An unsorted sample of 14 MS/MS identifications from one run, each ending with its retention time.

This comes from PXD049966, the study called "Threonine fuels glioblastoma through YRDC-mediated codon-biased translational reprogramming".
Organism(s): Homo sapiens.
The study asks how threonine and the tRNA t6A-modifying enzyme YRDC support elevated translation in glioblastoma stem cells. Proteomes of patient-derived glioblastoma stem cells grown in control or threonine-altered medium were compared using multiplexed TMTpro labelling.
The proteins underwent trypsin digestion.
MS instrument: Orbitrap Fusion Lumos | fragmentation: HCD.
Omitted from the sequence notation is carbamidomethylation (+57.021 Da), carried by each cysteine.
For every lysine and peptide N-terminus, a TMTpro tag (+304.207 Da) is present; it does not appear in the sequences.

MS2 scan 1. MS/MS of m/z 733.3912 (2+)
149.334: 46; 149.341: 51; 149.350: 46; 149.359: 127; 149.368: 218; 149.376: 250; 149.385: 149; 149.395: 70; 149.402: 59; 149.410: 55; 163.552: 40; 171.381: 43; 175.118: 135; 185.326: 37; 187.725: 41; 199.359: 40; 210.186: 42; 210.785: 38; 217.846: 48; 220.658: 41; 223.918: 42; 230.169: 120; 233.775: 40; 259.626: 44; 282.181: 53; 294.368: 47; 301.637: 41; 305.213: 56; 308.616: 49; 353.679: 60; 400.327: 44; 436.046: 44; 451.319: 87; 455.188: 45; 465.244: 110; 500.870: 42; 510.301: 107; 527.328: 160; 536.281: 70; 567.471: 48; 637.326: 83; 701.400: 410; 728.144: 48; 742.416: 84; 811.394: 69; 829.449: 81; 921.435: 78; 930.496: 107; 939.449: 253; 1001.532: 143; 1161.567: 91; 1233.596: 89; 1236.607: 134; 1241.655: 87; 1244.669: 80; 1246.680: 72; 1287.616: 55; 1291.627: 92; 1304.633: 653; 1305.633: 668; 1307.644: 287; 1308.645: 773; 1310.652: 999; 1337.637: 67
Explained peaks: 175.118: y1 +R, 527.328: y5, 742.416: y7 +SQ, 829.449: y8 +S, 930.496: y9 +T, 1001.532: y10 +A, 465.244: b1 +C, 536.281: b2 +A, 637.326: b3 +T, 811.394: b5 +SS, 939.449: b6 +Q, 510.301: y5-NH3, 921.435: b6-H2O, 305.213: cleaved tag
Match: CATSSQPLAAR
Match confidence: almost certain
Retention time: 38.3 min

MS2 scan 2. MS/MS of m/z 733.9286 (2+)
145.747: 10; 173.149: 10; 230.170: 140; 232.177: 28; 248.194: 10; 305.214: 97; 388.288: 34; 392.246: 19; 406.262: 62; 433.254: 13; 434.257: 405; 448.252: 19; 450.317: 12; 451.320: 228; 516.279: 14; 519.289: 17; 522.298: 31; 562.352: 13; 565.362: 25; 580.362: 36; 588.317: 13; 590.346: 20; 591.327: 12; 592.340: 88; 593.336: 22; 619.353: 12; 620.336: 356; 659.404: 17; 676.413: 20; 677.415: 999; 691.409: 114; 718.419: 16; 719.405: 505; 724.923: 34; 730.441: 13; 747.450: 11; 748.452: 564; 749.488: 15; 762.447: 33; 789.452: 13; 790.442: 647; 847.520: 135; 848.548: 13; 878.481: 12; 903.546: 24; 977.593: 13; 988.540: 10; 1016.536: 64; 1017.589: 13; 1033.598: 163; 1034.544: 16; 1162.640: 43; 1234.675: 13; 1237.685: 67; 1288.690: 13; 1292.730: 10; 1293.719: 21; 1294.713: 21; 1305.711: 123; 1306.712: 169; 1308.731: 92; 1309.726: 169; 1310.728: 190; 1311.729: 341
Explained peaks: 451.320: y1 +K, 580.362: y2 +E, 677.415: y3 +P, 748.452: y4 +A, 847.520: y5 +V, 1033.598: y6 +W, 434.257: b1 +E, 620.336: b2 +W, 719.405: b3 +V, 790.442: b4 +A, 1016.536: b6 +PE, 562.352: y2-H2O, 659.404: y3-H2O, 730.441: y4-H2O, 406.262: a1, 592.340: a2, 691.409: a3, 762.447: a4, 988.540: a6, 724.923: precursor-H2O++, 305.214: cleaved tag
Match: EWVAPEK
Match confidence: almost certain
Retention time: 70.8 min

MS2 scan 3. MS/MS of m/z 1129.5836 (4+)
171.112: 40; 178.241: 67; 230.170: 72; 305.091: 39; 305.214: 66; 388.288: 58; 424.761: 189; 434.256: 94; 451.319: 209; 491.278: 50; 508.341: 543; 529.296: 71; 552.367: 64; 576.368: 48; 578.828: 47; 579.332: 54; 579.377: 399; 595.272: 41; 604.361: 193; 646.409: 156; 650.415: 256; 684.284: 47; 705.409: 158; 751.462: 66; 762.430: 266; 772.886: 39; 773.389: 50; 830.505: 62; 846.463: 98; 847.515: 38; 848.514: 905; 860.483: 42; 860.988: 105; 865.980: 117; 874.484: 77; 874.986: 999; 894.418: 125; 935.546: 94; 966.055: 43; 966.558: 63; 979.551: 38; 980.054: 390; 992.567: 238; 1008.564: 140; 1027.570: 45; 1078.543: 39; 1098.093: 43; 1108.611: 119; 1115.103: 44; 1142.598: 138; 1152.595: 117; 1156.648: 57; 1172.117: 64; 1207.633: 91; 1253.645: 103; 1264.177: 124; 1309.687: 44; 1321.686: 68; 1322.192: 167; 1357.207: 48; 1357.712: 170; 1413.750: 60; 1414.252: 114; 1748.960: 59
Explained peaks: 451.319: y1 +K, 508.341: y2 +G, 579.377: y3 +A, 650.415: y4 +A, 751.462: y5 +T, 848.514: y6 +P, 424.761: y6++, 935.546: y7 +S, 992.567: y8 +G, 1152.595: y9 +C, 1253.645: y10 +T, 434.256: b1 +E, 491.278: b2 +G, 604.361: b3 +I, 705.409: b4 +T, 762.430: b5 +G, 1027.570: b8 +PPA, 1142.598: b9 +D, 1748.960: b12 +SSK, 874.986: b12++, 980.054: b14++ +PI, 1008.564: b15++ +G, 1172.117: b18++ +PDD, 1207.633: b19++ +A, 1264.177: b20++ +I, 1321.686: b21++ +D, 1357.207: b22++ +A, 1413.750: b23++ +L, 830.505: y6-H2O, 865.980: b12-H2O++, 576.368: a3, 171.112: GI internal, 305.091: CGS internal, 595.272: PIGPDD internal, 305.214: cleaved tag, 1322.192: b21++ isotope, 1414.252: b23++ isotope
Match: EGITGPPADSSKPIGPDDAIDALSSDFTCGSPTAAGK
Match confidence: almost certain
Retention time: 118.2 min

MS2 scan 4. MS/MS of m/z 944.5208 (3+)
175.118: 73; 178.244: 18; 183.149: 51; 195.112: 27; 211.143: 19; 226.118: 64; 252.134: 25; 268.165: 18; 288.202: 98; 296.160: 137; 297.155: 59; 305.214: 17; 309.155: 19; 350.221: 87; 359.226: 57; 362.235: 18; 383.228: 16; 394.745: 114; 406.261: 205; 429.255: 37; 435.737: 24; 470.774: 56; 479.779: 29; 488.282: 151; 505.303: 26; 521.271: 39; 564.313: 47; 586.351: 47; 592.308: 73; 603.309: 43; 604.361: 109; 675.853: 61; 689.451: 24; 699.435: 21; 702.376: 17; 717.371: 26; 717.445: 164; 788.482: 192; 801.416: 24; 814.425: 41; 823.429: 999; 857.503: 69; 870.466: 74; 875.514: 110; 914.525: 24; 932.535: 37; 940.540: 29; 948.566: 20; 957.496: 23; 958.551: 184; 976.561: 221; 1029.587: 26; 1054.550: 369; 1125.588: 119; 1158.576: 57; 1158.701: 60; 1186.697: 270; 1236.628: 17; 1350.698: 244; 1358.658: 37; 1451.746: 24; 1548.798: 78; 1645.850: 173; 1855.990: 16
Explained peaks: 175.118: y1 +R, 288.202: y2 +I, 488.282: y4 +AE, 603.309: y5 +D, 702.376: y6 +V, 870.466: y8 +PA, 435.737: y8++, 957.496: y9 +S, 1054.550: y10 +P, 1125.588: y11 +A, 1350.698: y13 +PQ, 675.853: y13++, 1451.746: y14 +T, 1548.798: y15 +P, 1645.850: y16 +P, 823.429: y16++, 1855.990: y18 +PI, 406.261: b1 +T, 604.361: b3 +PT, 717.445: b4 +L, 788.482: b5 +A, 875.514: b6 +S, 976.561: b7 +T, 1186.697: b9 +PI, 1236.628: y12-NH3, 717.371: y14-H2O++, 814.425: y16-H2O++, 586.351: b3-H2O, 699.435: b4-H2O, 857.503: b6-H2O, 958.551: b7-H2O, 689.451: a4, 948.566: a7, 1158.701: a9, 183.149: PI-CO internal, 195.112: PP internal, 211.143: PI internal, 226.118: PQ internal, 268.165: PAV internal, 296.160: PPT internal, 297.155: PQA internal, 383.228: PTLA internal, 521.271: PPTPQ internal, 592.308: PPTPQA internal, 305.214: cleaved tag
Match: TPTLASTPIPPTPQAPSPAVDAEIR
Match confidence: almost certain
Retention time: 100.3 min

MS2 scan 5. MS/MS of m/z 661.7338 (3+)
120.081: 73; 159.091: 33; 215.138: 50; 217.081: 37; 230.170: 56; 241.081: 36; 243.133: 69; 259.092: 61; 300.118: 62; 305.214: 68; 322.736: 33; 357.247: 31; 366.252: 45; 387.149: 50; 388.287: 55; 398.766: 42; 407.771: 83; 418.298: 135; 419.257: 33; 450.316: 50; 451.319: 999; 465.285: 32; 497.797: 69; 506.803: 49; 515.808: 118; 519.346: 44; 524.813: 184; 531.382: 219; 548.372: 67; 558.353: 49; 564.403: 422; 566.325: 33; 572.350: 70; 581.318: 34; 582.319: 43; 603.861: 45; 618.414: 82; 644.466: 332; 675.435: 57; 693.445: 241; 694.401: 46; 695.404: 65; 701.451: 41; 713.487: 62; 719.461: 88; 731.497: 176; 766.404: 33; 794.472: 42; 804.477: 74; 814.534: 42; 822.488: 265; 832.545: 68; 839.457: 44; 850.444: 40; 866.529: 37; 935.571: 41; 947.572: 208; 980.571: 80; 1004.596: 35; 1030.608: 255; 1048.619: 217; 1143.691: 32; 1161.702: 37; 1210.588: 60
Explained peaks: 451.319: y1 +K, 564.403: y2 +L, 693.445: y3 +E, 822.488: y4 +E, 935.571: y5 +L, 418.298: b1 +L, 531.382: b2 +I, 644.466: b3 +L, 731.497: b4 +S, 832.545: b5 +T, 947.572: b6 +D, 1048.619: b7 +T, 1161.702: b8 +L, 675.435: y3-H2O, 804.477: y4-H2O, 713.487: b4-H2O, 814.534: b5-H2O, 1030.608: b7-H2O, 1143.691: b8-H2O, 215.138: TL internal, 217.081: TD internal, 241.081: EE-H2O internal, 243.133: LE internal, 259.092: EE internal, 305.214: cleaved tag
Match: LILSTDTLEELK
Match confidence: almost certain
Retention time: 121.8 min

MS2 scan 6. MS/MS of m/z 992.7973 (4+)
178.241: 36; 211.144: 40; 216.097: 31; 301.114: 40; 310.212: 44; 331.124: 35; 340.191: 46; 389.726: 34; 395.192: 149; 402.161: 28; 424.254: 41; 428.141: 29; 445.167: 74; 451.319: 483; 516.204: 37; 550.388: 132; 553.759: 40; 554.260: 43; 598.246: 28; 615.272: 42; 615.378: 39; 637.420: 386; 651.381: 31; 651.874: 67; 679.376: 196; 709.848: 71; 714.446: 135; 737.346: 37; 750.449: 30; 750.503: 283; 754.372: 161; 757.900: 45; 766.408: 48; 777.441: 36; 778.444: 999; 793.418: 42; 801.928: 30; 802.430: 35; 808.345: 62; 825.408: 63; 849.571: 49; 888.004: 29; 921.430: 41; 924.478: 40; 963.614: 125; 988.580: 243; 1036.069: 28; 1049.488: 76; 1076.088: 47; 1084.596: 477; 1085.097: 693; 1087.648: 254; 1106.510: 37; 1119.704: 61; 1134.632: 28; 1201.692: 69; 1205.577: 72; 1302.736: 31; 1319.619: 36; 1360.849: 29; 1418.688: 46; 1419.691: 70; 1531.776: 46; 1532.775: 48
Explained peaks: 451.319: y1 +K, 550.388: y2 +V, 637.420: y3 +S, 750.503: y4 +I, 849.571: y5 +V, 963.614: y6 +N, 1119.704: y8 +GV, 1360.849: y10 +LQ, 1036.069: y17++, 1084.596: y18++ +P, 679.376: b3 +M[+15.9949]NI, 778.444: b4 +V, 988.580: b6 +PI, 1087.648: b7 +V, 1201.692: b8 +N, 1302.736: b9 +T, 310.212: y3-H2O++, 615.378: y9-H2O++, 1076.088: y18-NH3++, 714.446: b4-CH4SO, 424.254: a1, 651.381: a3, 750.449: a4, 211.144: PI internal, 216.097: NT internal, 301.114: NDA internal, 331.124: TND internal, 395.192: PPAE internal, 402.161: TNDA internal, 445.167: NTND internal, 1085.097: y18++ isotope
Match: M[+15.9949]NIVPIVNTNDAVVPPAEPNSDLQGVNVISVK
Match confidence: almost certain
Retention time: 124.4 min

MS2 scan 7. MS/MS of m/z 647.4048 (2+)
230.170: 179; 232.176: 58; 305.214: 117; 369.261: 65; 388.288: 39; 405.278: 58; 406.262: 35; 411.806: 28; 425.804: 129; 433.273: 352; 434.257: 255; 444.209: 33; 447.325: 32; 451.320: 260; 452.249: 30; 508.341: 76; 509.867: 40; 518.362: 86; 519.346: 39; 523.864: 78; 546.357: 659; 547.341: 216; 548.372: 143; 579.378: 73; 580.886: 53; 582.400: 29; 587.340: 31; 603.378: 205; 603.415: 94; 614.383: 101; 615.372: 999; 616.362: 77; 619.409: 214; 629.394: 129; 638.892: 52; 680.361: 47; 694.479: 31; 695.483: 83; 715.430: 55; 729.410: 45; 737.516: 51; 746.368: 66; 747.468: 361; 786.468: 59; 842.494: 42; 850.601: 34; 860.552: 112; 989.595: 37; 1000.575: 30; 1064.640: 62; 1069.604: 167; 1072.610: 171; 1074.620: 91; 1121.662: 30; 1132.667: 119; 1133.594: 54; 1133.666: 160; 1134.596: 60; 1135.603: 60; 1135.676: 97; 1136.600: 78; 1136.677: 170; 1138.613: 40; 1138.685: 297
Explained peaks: 451.320: y1 +K, 508.341: y2 +G, 579.378: y3 +A, 747.468: y5 +PA, 860.552: y6 +L, 434.257: b1 +E, 547.341: b2 +L, 715.430: b4 +PA, 786.468: b5 +A, 406.262: a1, 519.346: a2, 638.892: precursor-NH3++, 305.214: cleaved tag
Match: ELPAAGK
Match confidence: almost certain
Retention time: 55.9 min

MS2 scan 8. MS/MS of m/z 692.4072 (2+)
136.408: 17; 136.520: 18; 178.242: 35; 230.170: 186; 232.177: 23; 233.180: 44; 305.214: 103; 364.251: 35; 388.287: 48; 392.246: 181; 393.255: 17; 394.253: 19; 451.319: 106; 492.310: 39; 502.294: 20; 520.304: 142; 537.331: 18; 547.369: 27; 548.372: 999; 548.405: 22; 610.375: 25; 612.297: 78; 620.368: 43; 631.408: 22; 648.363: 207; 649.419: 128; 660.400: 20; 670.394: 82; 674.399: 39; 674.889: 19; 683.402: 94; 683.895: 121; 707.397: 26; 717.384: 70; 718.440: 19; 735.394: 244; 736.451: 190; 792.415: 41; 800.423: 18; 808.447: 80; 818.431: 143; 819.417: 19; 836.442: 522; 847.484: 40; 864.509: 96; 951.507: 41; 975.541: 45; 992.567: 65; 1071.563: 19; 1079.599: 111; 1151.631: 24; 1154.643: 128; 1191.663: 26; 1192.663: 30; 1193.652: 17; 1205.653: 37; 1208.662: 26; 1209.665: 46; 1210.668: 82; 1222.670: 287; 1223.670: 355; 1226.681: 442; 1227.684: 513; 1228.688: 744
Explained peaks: 451.319: y1 +K, 548.372: y2 +P, 649.419: y3 +T, 736.451: y4 +S, 864.509: y5 +Q, 992.567: y6 +Q, 392.246: b1 +S, 520.304: b2 +Q, 648.363: b3 +Q, 735.394: b4 +S, 836.442: b5 +T, 631.408: y3-H2O, 718.440: y4-H2O, 847.484: y5-NH3, 975.541: y6-NH3, 502.294: b2-H2O, 717.384: b4-H2O, 818.431: b5-H2O, 819.417: b5-NH3, 364.251: a1, 492.310: a2, 620.368: a3, 707.397: a4, 808.447: a5, 683.402: precursor-H2O++, 683.895: precursor-NH3++, 305.214: cleaved tag
Match: SQQSTPK
Match confidence: almost certain
Retention time: 30.0 min

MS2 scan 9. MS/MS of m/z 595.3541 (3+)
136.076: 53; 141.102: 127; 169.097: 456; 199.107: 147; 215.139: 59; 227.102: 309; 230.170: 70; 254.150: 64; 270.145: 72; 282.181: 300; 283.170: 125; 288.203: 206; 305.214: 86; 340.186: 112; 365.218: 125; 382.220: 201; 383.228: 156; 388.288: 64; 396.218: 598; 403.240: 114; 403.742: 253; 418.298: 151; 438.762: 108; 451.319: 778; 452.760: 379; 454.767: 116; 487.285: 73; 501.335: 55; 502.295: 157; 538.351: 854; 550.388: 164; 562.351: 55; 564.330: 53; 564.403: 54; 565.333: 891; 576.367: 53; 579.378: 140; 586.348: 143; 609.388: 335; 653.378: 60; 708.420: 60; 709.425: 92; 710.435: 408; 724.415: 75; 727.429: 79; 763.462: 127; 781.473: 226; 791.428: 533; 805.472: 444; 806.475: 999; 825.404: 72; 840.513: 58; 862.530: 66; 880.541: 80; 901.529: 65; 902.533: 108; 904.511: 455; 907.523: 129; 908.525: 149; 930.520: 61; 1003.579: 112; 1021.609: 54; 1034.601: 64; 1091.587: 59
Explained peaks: 451.319: y1 +K, 538.351: y2 +S, 609.388: y3 +A, 710.435: y4 +T, 781.473: y5 +A, 880.541: y6 +V, 418.298: b1 +L, 565.333: b2 +M[+15.9949], 791.428: b4 +PE, 904.511: b5 +I, 1003.579: b6 +V, 763.462: y5-H2O, 862.530: y6-H2O, 501.335: b2-CH4SO, 727.429: b4-CH4SO, 840.513: b5-CH4SO, 340.186: PEI internal, 305.214: cleaved tag
Match: LM[+15.9949]PEIVATASK
Match confidence: almost certain
Retention time: 82.6 min

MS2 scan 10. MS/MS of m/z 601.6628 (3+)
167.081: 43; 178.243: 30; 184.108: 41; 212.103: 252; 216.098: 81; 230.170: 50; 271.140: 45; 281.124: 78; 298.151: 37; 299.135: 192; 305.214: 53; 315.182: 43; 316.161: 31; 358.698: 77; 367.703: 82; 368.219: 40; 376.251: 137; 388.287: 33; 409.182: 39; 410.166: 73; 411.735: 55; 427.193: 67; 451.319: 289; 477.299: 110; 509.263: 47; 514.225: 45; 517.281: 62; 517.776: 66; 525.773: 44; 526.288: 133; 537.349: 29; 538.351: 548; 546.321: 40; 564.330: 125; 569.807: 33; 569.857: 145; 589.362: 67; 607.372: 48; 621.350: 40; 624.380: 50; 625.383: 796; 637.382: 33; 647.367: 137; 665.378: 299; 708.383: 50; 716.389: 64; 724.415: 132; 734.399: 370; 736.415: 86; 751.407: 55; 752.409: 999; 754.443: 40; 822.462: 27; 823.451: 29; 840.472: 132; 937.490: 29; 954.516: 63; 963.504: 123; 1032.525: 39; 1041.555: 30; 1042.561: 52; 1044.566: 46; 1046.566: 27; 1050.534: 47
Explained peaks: 451.319: y1 +K, 538.351: y2 +S, 625.383: y3 +S, 840.472: y5 +SQ, 954.516: y6 +N, 526.288: y7++ +P, 569.807: y8++ +S, 376.251: b1 +A, 477.299: b2 +T, 564.330: b3 +S, 665.378: b4 +T, 752.409: b5 +S, 963.504: b7 +PN, 1050.534: b8 +S, 607.372: y3-H2O, 736.415: y4-NH3, 368.219: y4-H2O++, 822.462: y5-H2O, 823.451: y5-NH3, 411.735: y5-H2O++, 937.490: y6-NH3, 517.281: y7-H2O++, 517.776: y7-NH3++, 546.321: b3-H2O, 647.367: b4-H2O, 734.399: b5-H2O, 1032.525: b8-H2O, 637.382: a4, 724.415: a5, 184.108: PN-CO internal, 212.103: PN internal, 216.098: SQ internal, 281.124: SPN-H2O internal, 299.135: SPN internal, 427.193: PNSQ internal, 514.225: PNSQS internal, 305.214: cleaved tag
Match: ATSTSPNSQSSK
Match confidence: almost certain
Retention time: 32.8 min

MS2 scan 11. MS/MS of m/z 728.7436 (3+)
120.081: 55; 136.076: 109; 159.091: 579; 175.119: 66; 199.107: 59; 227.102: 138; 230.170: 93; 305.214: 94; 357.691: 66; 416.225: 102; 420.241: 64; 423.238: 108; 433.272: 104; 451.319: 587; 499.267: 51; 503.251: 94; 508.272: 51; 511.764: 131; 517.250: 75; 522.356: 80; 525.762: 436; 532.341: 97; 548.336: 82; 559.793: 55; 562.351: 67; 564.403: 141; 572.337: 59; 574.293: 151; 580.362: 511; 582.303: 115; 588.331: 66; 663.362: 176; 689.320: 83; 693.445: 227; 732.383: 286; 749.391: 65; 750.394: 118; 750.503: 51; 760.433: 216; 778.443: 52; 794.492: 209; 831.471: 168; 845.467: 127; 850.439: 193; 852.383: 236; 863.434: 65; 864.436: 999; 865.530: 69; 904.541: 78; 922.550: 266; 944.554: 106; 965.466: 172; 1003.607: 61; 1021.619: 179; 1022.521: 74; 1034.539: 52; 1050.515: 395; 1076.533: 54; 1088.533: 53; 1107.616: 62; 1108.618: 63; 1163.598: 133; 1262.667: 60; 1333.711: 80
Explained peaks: 451.319: y1 +K, 580.362: y2 +E, 693.445: y3 +L, 794.492: y4 +T, 865.530: y5 +A, 433.272: y5++, 922.550: y6 +G, 1021.619: y7 +V, 548.336: b3 +GSV, 663.362: b4 +D, 750.394: b5 +S, 864.436: b6 +N, 1050.515: b7 +W, 1163.598: b8 +I, 1262.667: b9 +V, 562.351: y2-H2O, 904.541: y6-H2O, 1003.607: y7-H2O, 732.383: b5-H2O, 1022.521: a7, 159.091: imm W, 305.214: cleaved tag
Match: GSVDSNWIVGATLEK
Match confidence: almost certain
Retention time: 107.6 min

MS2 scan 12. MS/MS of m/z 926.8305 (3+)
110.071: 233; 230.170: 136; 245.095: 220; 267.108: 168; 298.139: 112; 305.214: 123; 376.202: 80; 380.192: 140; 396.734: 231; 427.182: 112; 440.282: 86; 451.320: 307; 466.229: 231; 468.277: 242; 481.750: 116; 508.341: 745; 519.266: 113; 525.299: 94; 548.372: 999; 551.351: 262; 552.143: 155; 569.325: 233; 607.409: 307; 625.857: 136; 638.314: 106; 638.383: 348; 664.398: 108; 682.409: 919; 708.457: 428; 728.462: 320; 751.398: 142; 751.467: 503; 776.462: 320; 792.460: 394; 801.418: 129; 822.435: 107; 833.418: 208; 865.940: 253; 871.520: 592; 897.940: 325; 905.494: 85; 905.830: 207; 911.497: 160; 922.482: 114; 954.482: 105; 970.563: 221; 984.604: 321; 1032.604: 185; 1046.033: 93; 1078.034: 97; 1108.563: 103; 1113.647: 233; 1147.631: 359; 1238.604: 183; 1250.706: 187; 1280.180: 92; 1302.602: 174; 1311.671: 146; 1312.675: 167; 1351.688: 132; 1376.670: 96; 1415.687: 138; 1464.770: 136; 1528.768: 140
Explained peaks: 451.320: y1 +K, 508.341: y2 +G, 607.409: y3 +V, 708.457: y4 +T, 871.520: y5 +Y, 984.604: y6 +I, 1113.647: y7 +E, 1250.706: y8 +H, 625.857: y8++, 468.277: b1 +Y, 525.299: b2 +G, 638.383: b3 +I, 751.467: b4 +I, 911.497: b5 +C, 1302.602: b8 +M[+15.9949]ED, 1415.687: b9 +L, 1528.768: b10 +I, 833.418: b11++ +H, 897.940: b12++ +E, 954.482: b13++ +I, 1238.604: b8-CH4SO, 1351.688: b9-CH4SO, 1464.770: b10-CH4SO, 440.282: a1, 905.494: precursor-CH4SO+++, 267.108: HE internal, 380.192: IHE internal, 552.143: CM[+15.9949]ED internal, 110.071: imm H, 305.214: cleaved tag, 905.830: precursor-CH4SO+++ isotope
Match: YGIICM[+15.9949]EDLIHEIYTVGK
Match confidence: almost certain
Retention time: 121.9 min

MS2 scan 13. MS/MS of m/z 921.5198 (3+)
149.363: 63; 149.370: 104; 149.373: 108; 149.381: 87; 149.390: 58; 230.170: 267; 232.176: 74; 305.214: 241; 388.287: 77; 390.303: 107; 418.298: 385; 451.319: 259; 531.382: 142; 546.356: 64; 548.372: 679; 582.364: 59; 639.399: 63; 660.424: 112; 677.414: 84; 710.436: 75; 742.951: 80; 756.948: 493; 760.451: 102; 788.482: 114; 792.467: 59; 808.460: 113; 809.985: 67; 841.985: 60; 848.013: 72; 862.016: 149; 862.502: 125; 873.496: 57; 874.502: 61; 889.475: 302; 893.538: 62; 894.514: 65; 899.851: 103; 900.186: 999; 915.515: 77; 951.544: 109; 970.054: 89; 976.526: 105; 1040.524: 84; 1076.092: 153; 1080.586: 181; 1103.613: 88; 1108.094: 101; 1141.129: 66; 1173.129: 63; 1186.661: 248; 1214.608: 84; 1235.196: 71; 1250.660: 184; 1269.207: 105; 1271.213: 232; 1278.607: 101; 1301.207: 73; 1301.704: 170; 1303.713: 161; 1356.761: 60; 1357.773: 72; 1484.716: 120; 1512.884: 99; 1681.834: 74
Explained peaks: 451.319: y1 +K, 548.372: y2 +P, 677.414: y3 +E, 1040.524: y6 +SEM[+15.9949], 1250.660: y8 +PL, 841.985: y9++ +K, 1173.129: y14++, 418.298: b1 +I, 531.382: b2 +L, 660.424: b3 +E, 788.482: b4 +Q, 951.544: b5 +Y, 1080.586: b6 +E, 1512.884: b7 +K, 756.948: b7++, 862.016: b9++ +PL, 970.054: b11++ +SE, 1108.094: b13++ +M[+15.9949]E, 760.451: y4-CH4SO, 976.526: y6-CH4SO, 1186.661: y8-CH4SO, 809.985: y9-CH4SO++, 1141.129: y14-CH4SO++, 390.303: a1, 900.186: precursor-CH4SO+++, 915.515: precursor-H2O+++, 305.214: cleaved tag
Match: ILEQYEKPLSEM[+15.9949]EPK
Match confidence: almost certain
Retention time: 88.4 min

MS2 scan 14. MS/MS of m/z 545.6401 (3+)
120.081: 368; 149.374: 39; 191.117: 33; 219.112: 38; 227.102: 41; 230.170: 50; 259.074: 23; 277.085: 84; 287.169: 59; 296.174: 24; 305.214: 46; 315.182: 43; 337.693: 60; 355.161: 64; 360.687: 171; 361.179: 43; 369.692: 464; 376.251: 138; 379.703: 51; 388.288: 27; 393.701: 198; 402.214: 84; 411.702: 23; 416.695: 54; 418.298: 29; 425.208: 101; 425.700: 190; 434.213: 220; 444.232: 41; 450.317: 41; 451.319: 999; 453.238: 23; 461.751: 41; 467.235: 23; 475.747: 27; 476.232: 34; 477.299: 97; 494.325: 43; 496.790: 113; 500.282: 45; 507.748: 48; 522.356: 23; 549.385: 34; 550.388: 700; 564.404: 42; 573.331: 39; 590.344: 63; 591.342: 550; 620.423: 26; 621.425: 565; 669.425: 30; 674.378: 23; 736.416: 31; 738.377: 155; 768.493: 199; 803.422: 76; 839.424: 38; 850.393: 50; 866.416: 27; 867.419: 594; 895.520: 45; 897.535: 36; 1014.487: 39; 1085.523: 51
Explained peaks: 451.319: y1 +K, 550.388: y2 +V, 621.425: y3 +A, 768.493: y4 +F, 897.535: y5 +E, 376.251: b1 +A, 477.299: b2 +T, 591.342: b3 +N, 738.377: b4 +M[+15.9949], 867.419: b5 +E, 1014.487: b6 +F, 1085.523: b7 +A, 573.331: b3-H2O, 674.378: b4-CH4SO, 803.422: b5-CH4SO, 850.393: b5-NH3, 839.424: a5, 191.117: FA-CO internal, 219.112: FA internal, 259.074: M[+15.9949]E-H2O internal, 277.085: M[+15.9949]E internal, 120.081: imm F, 305.214: cleaved tag
Match: ATNM[+15.9949]EFAVK
Match confidence: almost certain
Retention time: 63.2 min